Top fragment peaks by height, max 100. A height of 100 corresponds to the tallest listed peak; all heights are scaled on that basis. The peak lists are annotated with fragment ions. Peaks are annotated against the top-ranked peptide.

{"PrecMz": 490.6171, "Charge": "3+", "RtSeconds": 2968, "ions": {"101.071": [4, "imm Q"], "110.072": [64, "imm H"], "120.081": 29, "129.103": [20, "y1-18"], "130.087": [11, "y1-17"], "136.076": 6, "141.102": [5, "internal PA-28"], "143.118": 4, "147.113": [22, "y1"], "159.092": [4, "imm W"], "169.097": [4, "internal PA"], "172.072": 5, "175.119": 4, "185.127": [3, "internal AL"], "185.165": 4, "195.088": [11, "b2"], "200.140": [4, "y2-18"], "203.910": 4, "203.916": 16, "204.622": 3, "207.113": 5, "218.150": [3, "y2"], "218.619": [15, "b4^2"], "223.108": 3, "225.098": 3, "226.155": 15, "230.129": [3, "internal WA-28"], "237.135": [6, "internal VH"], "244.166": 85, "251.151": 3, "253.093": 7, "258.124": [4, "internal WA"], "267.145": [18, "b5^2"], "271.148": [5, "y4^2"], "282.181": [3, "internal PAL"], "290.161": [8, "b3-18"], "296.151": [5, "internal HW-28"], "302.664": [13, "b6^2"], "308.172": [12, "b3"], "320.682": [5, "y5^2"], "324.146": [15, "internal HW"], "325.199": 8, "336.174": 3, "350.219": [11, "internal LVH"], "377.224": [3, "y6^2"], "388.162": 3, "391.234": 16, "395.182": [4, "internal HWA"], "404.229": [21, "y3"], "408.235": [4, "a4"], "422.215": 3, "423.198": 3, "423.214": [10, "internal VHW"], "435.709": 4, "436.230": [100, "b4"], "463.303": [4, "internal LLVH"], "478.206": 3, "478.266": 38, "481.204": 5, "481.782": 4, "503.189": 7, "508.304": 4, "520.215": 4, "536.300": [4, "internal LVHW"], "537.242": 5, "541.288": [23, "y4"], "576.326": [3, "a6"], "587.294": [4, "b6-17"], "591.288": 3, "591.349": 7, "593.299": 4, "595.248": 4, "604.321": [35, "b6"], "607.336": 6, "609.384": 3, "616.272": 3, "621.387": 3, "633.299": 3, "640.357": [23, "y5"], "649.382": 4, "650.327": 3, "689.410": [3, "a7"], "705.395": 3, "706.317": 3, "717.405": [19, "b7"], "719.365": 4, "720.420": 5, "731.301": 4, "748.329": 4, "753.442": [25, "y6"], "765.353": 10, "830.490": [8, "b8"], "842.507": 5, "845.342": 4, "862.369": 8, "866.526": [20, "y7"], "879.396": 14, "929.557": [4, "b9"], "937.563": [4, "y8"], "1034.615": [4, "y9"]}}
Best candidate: HGLQPALLVHWAK
Probability: 99%
Modified residues: none
Formula: C70H108N20O15
Calculated monoisotopic mass: 1468.8303 Da
Error: -0.6 ppm
Bond coverage: 11 of 12
Neutral mass: 1468.829 Da
Residues whose order the peaks leave open: H1-G2

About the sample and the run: The specimen is from Homo sapiens. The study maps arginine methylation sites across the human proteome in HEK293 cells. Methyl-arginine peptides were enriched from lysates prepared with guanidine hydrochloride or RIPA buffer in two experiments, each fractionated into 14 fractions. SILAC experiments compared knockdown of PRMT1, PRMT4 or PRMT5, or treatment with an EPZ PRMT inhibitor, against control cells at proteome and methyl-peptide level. Recorded for this sample: strain: HEK293; material: cells; method: SILAC labelling; fraction: 12. The protease used was trypsin. Tandem mass spectra were obtained by HCD.